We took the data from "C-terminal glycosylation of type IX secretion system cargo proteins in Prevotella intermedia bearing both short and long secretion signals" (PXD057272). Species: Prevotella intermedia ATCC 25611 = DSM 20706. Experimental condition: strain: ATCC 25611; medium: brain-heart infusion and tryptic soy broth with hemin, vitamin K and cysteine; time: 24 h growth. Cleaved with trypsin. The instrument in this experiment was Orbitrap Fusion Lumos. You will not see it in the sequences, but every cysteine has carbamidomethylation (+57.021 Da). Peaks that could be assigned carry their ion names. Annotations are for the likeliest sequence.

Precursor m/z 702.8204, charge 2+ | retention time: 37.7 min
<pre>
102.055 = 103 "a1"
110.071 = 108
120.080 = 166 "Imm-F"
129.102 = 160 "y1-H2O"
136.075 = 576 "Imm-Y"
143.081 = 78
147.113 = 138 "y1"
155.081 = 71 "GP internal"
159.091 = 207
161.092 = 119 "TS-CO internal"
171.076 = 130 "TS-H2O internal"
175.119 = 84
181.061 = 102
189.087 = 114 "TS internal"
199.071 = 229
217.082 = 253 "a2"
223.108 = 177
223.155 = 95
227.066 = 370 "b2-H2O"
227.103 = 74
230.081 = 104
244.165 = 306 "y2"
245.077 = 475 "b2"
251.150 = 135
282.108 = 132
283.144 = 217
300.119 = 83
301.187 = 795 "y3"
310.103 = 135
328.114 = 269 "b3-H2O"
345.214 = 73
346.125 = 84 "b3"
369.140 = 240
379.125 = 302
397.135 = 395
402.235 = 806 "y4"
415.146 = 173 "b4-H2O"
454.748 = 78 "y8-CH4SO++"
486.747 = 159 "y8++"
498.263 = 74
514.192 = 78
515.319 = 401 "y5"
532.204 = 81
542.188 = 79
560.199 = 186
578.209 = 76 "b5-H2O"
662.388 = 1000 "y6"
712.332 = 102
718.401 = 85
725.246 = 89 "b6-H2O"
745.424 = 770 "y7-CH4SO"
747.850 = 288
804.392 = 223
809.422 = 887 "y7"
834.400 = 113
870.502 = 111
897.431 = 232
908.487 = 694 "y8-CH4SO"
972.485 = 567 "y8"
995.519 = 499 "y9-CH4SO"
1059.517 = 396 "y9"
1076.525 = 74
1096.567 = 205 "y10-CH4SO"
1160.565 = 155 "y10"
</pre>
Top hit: EDTSYM[+15.9949]FLTGPK (prob. 99%)
Mods: oxidation on M6 | Share of listed intensity explained: 70% | Cleavages seen: 10 of 11 | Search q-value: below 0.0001 | Precursor neutral mass: 1403.626 Da | Order taken from the database: E1-D2